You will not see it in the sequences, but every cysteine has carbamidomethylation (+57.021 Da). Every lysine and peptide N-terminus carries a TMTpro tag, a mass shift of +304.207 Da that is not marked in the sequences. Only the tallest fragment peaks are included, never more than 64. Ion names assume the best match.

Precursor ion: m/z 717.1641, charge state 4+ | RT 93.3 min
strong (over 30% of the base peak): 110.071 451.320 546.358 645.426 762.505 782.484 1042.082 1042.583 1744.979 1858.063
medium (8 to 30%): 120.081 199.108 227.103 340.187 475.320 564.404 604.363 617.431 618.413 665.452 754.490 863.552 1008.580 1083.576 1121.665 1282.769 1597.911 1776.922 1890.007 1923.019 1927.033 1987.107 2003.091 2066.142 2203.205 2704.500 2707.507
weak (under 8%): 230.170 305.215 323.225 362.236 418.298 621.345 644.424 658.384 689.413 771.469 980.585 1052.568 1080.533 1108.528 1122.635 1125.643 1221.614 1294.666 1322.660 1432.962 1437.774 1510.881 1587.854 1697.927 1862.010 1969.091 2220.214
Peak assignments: no assignments
Best hit: no peptide assigned

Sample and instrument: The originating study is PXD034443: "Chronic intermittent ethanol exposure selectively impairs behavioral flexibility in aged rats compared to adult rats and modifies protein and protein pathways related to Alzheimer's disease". The sample analysed here came from Rattus norvegicus. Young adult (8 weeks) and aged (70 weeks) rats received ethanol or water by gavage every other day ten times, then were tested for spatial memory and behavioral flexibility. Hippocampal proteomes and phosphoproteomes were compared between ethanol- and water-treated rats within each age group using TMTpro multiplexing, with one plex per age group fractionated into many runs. Recorded for this sample: material: hippocampus; time: aged (70 weeks old at start); tmt mix: ethanol gavage and water gavage rats; fraction: 13. Proteins were proteolysed with trypsin. Instrument used: Q Exactive HF.